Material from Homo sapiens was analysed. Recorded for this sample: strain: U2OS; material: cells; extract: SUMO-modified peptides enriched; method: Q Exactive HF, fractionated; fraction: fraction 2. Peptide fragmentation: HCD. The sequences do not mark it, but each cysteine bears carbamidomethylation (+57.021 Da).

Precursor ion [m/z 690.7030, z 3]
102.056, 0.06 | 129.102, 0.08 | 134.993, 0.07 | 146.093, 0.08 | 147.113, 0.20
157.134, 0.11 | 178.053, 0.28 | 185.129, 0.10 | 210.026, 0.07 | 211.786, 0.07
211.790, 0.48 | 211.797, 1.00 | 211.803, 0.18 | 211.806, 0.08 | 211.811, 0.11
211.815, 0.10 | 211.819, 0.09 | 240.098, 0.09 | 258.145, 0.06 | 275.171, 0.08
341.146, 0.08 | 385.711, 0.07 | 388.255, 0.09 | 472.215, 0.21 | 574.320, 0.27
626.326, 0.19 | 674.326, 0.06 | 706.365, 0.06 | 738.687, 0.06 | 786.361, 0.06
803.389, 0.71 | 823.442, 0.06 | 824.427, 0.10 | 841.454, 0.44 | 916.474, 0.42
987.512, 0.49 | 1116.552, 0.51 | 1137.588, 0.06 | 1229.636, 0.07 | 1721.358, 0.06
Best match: [Carbamyl]-ANDKKVAAIEALNDGELQK (0.98)
Calculated monoisotopic mass: 2069.0753 Da; Intensity explained: 57%; Cleavages seen: 11 of 18; Neutral mass: 2069.087 Da; Order taken from the database: A1-K4, K5-A7, N13-D14, G15-E16
Ions assigned:
* 102.056 = imm. E
* 129.102 = y1-H2O
* 147.113 = y1
* 157.134 = int AI-CO
* 185.129 = int AI
* 258.145 = y2-NH3
* 275.171 = y2
* 385.711 = b7 2+
* 388.255 = y3
* 472.215 = b4
* 574.320 = y5
* 786.361 = y7-NH3
* 803.389 = y7
* 823.442 = b8-H2O
* 824.427 = b8-NH3
* 841.454 = b8
* 916.474 = y8
* 987.512 = y9
* 1116.552 = y10
* 1137.588 = b11-NH3
* 1229.636 = y11